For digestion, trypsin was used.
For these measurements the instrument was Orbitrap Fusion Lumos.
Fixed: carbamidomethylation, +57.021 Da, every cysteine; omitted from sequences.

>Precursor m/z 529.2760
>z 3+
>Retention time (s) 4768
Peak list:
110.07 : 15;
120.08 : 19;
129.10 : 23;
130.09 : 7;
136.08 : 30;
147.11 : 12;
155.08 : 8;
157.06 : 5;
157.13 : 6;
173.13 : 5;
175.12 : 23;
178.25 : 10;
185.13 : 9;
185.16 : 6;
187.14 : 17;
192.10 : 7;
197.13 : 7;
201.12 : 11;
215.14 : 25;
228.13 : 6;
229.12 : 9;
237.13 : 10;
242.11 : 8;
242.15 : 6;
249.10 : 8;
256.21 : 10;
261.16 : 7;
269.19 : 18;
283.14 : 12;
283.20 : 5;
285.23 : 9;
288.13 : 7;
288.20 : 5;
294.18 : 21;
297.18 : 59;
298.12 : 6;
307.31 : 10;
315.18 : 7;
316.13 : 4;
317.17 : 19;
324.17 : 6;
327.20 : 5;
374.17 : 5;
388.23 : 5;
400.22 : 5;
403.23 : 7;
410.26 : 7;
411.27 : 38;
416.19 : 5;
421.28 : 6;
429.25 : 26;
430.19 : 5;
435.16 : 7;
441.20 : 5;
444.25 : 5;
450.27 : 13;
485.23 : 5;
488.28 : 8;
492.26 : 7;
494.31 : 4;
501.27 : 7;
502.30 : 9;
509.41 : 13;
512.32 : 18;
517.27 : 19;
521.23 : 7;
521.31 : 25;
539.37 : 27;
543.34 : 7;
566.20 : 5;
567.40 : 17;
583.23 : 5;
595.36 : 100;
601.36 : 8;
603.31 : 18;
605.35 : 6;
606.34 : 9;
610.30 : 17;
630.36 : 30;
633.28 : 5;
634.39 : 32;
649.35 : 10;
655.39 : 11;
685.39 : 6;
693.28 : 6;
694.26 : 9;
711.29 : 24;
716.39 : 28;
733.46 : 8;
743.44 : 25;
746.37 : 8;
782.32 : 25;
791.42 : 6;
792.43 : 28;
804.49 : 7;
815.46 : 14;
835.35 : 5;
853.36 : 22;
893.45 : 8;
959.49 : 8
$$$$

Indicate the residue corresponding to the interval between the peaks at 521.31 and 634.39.
Here the gap is 113.08, a match for leucine or isoleucine (L/I) with its residue mass of 113.08.

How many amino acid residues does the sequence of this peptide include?
Length: 16 residues.

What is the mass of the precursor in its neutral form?
With 1.00728 as the proton mass, (m/z − 1.00728) × 3 = 1584.806 Da.

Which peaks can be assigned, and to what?
- 147.11: y1
- 294.18: y2
- 197.13: y3++
- 450.27: y4
- 521.31: y5
- 261.16: y5++
- 634.39: y6
- 733.46: y7
- 804.49: y8
- 502.30: y11++
- 583.23: b5
- 711.29: b7
- 782.32: b8
- 853.36: b9
- 129.10: y1-H2O
- 130.09: y1-NH3
- 249.10: b2-NH3
- 435.16: b4-NH3
- 566.20: b5-NH3
- 693.28: b7-H2O
- 694.26: b7-NH3
- 835.35: b9-H2O
- 228.13: AGV internal
- 242.15: AAV internal
- 110.07: imm(H)
- 120.08: imm(F)

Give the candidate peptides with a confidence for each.
QHADMAGAAVIAGVFK
Estimated probability: 0.99